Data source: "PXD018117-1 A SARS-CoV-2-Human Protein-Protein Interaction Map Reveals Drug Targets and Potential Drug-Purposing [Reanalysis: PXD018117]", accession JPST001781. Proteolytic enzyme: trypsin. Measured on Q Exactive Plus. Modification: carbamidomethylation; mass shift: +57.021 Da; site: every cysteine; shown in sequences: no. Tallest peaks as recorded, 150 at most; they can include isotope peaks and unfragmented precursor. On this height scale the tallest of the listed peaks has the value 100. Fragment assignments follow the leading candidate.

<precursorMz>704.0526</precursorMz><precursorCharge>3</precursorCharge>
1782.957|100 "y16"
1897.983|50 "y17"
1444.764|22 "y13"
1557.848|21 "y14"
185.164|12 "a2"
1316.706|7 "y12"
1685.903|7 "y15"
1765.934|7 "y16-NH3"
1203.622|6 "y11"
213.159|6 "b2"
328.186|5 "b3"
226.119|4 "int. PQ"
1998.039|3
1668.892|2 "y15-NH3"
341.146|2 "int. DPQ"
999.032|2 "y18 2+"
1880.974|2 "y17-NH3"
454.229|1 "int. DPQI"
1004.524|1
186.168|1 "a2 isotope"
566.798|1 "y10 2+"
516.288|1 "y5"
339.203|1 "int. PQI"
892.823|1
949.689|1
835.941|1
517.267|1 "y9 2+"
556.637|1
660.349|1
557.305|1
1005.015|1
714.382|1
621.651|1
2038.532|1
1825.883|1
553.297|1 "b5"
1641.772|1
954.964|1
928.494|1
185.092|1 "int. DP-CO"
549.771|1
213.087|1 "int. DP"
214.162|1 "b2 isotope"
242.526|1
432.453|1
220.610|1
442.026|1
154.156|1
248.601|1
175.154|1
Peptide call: LVDPQIQLAVTRMENAVGR
Probability correct: 0.90
Modifications: none | Molecular formula: C90H156N28O28S | Mass error: -0.2 ppm | Intensity explained: 94% | Neutral mass: 2109.136 Da